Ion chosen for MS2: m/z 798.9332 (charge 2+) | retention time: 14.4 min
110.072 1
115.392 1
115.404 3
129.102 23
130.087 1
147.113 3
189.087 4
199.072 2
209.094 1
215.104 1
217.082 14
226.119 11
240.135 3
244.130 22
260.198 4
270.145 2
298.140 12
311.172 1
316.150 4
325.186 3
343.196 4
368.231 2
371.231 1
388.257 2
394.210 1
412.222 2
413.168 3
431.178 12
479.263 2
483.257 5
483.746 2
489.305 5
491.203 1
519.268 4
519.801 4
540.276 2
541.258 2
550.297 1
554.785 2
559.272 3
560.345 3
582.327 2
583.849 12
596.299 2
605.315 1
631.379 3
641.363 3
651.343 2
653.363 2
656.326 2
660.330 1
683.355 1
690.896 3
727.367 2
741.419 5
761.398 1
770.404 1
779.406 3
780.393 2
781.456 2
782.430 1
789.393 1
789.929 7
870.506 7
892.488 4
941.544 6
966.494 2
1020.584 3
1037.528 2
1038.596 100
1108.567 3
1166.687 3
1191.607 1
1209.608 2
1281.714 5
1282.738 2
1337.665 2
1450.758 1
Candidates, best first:
1) DTVDKPAAPAAATQLK	99%
Modifications: none
Precursor mass error: -0.0 ppm
Cleavages seen: 13 of 15
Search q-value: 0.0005
Protein's organism: Methanococcus maripaludis
Measured neutral mass: 1595.852 Da
Residues the ladder does not order: A8-A10
Labelled peaks: 129.102 (y1-H2O), 130.087 (y1-NH3), 147.113 (y1), 189.087 (a2), 199.072 (b2-H2O), 215.104 (int. VD), 217.082 (b2), 240.135 (int. PAA), 244.130 (int. DK), 260.198 (y2), 298.140 (b3-H2O), 311.172 (int. AAPA), 316.150 (b3), 343.196 (int. VDK), 368.231 (int. KPAA), 371.231 (y3-NH3), 388.257 (y3), 412.222 (int. DKPA), 413.168 (b4-H2O), 431.178 (b4), 479.263 (int. PAAPAA), 483.746 (b10 2+), 489.305 (y4), 519.268 (b11 2+), 519.801 (y11 2+), 540.276 (int. PAAATQ), 541.258 (b5-H2O), 554.785 (b12 2+), 559.272 (b5), 560.345 (y5), 583.849 (y12 2+), 596.299 (b13-H2O 2+), 605.315 (b13 2+), 631.379 (y6), 641.363 (y13 2+), 656.326 (b6), 660.330 (b14-H2O 2+), 690.896 (y14 2+), 727.367 (b7), 741.419 (y15 2+), 780.393 (b8-H2O), 781.456 (y8-H2O), 789.929 (prec-H2O 2+), 870.506 (y9), 941.544 (y10), 966.494 (b10), 1020.584 (y11-H2O), 1037.528 (b11), 1038.596 (y11), 1108.567 (b12), 1166.687 (y12), 1191.607 (b13-H2O), 1209.608 (b13), 1281.714 (y13), 1337.665 (b14), 1450.758 (b15)

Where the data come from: The study's record names Nitratidesulfovibrio vulgaris str. Hildenborough and Methanococcus maripaludis S2. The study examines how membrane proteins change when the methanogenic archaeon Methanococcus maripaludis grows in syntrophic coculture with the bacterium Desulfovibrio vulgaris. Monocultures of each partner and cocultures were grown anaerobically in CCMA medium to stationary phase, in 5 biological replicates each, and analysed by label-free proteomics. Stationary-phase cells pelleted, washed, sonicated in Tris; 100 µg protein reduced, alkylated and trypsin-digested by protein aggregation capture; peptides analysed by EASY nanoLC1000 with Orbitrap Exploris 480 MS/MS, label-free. Experimental condition: treatment: monoculture; material: whole cells; medium: CCMA medium, anaerobic, 37 °C; time: stationary phase. The peptides come from proteins digested with trypsin. Which instrument and fragmentation? Orbitrap Exploris 480 and HCD.